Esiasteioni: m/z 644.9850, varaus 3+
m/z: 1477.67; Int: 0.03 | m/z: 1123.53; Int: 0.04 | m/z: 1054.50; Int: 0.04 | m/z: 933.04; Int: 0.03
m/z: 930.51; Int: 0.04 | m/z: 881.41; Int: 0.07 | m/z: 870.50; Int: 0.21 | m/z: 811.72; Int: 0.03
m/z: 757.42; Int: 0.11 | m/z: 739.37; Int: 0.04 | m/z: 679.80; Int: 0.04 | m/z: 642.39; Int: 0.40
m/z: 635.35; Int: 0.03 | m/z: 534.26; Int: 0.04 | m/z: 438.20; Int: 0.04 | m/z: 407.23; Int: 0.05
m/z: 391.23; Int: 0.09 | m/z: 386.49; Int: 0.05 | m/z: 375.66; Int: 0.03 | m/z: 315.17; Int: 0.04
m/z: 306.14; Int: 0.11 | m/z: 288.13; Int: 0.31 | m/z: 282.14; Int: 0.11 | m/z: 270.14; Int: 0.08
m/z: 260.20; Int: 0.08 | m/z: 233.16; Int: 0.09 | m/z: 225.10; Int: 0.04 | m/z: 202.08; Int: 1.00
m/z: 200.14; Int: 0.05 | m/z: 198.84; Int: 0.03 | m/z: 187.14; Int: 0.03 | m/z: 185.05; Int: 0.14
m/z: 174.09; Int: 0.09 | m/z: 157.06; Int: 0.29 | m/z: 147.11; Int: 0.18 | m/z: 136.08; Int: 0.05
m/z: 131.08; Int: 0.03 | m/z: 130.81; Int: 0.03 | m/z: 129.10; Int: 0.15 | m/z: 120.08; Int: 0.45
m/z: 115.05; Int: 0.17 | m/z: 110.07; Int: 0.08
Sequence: SNLGTLSHELMDVEM[Oxidation]LK (0.85); SNLGTLSHELM[Oxidation]DVEMLK (0.15)
Formula: C81H137N21O29S2
Precursor mass error: -0.0 ppm
Matched intensity: 38%
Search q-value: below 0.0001
Protein: Uncharacterized protein YvlB (yvlB, O34628)
Protein positions: 309-325
Residues whose order the peaks leave open: S1-N2, G4-H8, E9-L10, M11-D12, V13-E14
Peak labels (top candidate): immonium H (110.07), y(1)-H2O (129.10), y(1) (147.11), a(2) (174.09), b(2)-NH3 (185.05), b(2) (202.08), y(2) (260.20), b(3) (315.17), y(3) (407.23), y(5) (635.35), y(7) (881.41), y(9) (1123.53)

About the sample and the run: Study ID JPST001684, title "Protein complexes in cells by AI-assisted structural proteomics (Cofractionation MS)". In terms of species, the sample is from Bacillus subtilis subsp. subtilis str. 168. Conditions of this sample: strain: 168. Proteolytic enzyme: trypsin. The data come from Q Exactive.